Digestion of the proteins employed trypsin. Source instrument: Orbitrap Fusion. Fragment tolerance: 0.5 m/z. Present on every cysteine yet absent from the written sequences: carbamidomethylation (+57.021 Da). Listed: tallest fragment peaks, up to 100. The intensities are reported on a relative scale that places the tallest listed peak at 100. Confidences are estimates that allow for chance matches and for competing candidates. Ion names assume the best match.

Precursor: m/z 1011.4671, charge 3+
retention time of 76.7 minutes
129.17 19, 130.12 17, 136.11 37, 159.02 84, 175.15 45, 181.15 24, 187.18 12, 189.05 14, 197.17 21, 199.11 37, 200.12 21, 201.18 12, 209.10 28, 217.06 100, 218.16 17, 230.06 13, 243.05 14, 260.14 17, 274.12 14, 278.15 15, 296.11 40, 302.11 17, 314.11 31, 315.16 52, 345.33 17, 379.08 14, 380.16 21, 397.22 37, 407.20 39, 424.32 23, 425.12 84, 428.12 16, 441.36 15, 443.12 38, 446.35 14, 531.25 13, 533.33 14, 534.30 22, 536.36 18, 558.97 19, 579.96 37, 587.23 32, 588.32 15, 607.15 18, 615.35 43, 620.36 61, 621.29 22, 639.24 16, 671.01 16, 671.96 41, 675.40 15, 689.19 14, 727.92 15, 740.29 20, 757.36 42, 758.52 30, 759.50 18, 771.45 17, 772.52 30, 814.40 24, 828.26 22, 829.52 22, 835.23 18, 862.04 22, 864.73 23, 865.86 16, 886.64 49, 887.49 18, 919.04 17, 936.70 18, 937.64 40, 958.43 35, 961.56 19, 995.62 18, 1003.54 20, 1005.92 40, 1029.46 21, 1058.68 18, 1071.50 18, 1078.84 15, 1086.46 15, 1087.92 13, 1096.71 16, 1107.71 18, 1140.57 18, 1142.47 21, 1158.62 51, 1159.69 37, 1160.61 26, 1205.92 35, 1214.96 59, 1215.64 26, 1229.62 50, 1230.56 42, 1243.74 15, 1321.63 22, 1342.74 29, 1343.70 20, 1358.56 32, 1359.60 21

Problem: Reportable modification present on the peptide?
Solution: The answer is no.

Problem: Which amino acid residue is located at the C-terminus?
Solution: That is arginine (R).

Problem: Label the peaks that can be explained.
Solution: 175.15 [y1 +R] | 345.33 [y3 +GL] | 446.35 [y4 +T] | 533.33 [y5 +S] | 620.36 [y6 +S] | 757.36 [y7 +H] | 1071.50 [y10 +NAE] | 536.36 [y10(2+)] | 1158.62 [y11 +S] | 579.96 [y11(2+)] | 1229.62 [y12 +A] | 615.35 [y12(2+)] | 1342.74 [y13 +L] | 671.96 [y13(2+)] | 886.64 [y16(2+) +DWQ] | 1214.96 [y22(2+)] | 1140.57 [y11-H2O] | 209.10 [b2-NH3] | 296.11 [b3-NH3] | 587.23 [b5-H2O] | 1358.56 [b12-H2O] | 1029.46 [b9-H2O or b18-H2O(2+)] | 136.11 [imm Y] | 159.02 [imm W] | 588.32 [b5-H2O M+1] | 621.29 [y6 M+1] | 1159.69 [y11 M+1] | 1230.56 [y12 M+1] | 1343.70 [y13 M+1]

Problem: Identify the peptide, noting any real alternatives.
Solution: QPSEYPTDEITDWQLASNAEHSSTGLR (very strong, 99%)

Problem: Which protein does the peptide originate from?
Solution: ECF RNA polymerase sigma factor SigH (sigH, A0QTP2), residues 97 to 123.